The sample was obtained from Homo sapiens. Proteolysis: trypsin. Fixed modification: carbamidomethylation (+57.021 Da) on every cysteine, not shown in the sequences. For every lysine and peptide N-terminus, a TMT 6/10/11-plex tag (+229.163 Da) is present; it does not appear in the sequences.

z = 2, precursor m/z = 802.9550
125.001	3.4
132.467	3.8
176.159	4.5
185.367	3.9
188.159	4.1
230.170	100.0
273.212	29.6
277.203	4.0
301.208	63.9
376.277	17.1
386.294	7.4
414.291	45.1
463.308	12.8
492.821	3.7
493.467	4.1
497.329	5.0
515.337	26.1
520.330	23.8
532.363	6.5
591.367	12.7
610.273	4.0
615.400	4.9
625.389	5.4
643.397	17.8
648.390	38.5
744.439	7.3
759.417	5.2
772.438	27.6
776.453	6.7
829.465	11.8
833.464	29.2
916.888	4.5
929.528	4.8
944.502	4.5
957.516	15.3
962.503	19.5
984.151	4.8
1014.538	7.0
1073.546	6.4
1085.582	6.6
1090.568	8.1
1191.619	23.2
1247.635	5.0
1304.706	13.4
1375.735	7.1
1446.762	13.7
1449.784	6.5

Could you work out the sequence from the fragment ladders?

Precursor: m/z 802.9550; charge: 2+; neutral mass: 1603.895 Da.

y ladder from the C-terminus, baseline water + proton = 19.018:
y1 376.277: +357.259 = K(+229.16)
y2 463.308: +87.031 = S
y3 520.330: +57.022 = G
y4 591.367: +71.037 = A
y5 648.390: +57.023 = G
y6 776.453: +128.063 = Q
y7 833.464: +57.011 = G
y8 962.503: +129.039 = E
y9 1090.568: +128.065 = Q
y10 1191.619: +101.051 = T
y11 1304.706: +113.087 = L/I
Gap between the last y ion and the whole peptide (MH+): 300.20 = A with the terminal +229.16

Reading the b ions from the N-terminus, with a proton (1.007) as the start:
b1 301.208: +300.201 = A with the terminal +229.16
b2 414.291: +113.083 = L/I
b3 515.337: +101.046 = T
b4 643.397: +128.060 = Q
b5 772.438: +129.041 = E
b6 829.465: +57.027 = G
b7 957.516: +128.051 = Q
b8 1014.538: +57.022 = G
b9 1085.582: +71.044 = A
From the last b ion to the whole peptide (MH+ - H2O): 501.31 = residues not identified by this step

Assigned peptide ALTQEGQGAGSK, theoretical mass 1603.894 Da. The ladders do not distinguish L from I.

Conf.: 99%
Fragment ions: cleaved tag at 230.17, a1 at 273.21, b1 at 301.21, y1 at 376.28, a2 at 386.29, b2 at 414.29, y2 at 463.31, b3-H2O at 497.33, b3 at 515.34, y3 at 520.33, y4 at 591.37, a4 at 615.40, b4-H2O at 625.39, b4 at 643.40, y5 at 648.39, y6-NH3 at 759.42, b5 at 772.44, y6 at 776.45, b6 at 829.47, y7 at 833.46, a7 at 929.53, y8-H2O at 944.50, b7 at 957.52, y8 at 962.50, b8 at 1014.54, y9-NH3 at 1073.55, b9 at 1085.58, y9 at 1090.57, y10 at 1191.62, y11 at 1304.71